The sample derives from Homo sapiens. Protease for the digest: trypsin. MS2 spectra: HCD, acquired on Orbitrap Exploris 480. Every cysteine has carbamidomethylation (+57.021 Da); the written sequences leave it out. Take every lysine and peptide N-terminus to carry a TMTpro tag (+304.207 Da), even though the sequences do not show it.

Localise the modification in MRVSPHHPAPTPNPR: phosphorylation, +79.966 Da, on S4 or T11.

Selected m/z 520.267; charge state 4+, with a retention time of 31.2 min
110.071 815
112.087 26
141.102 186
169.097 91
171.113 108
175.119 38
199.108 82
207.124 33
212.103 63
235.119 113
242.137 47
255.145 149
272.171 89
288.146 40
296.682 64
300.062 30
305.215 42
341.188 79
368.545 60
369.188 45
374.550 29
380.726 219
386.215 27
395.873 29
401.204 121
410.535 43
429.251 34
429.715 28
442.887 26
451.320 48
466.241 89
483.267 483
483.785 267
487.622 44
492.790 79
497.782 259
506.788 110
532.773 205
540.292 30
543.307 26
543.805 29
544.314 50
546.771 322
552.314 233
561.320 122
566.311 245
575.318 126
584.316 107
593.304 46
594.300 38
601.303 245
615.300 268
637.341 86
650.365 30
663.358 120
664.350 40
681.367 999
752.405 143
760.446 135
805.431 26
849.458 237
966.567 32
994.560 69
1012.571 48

The site turns out to be S4: MRVS(ph)PHHPAPTPNPR. Judged by b6++ at 546.771, b7++ at 615.300 and y6 at 681.367, the fit is to S4 and not to T11.

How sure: confident
What each peak is: 110.071 = imm H; 112.087 = imm R-NH3; 141.102 = PA-CO internal; 169.097 = PA internal; 171.113 = PT-CO internal; 175.119 = y1; 199.108 = PT internal; 207.124 = PH-CO internal; 212.103 = PN internal; 235.119 = PH internal; 242.137 = y4++; 255.145 = y2-NH3; 272.171 = y2; 296.682 = b2++; 305.215 = whole tag; 341.188 = y6++; 369.188 = y3-NH3; 380.726 = b4-H3PO4++; 386.215 = y3; 410.535 = b7+++; 429.251 = b5-H3PO4++; 429.715 = b4++; 442.887 = b8+++; 466.241 = y4-NH3; 483.267 = y4; 497.782 = b6-H3PO4++; 546.771 = b6++; 584.316 = y5; 615.300 = b7++; 663.358 = y6-H2O; 681.367 = y6; 752.405 = y7; 760.446 = b4-H3PO4; 849.458 = y8; 994.560 = b6-H3PO4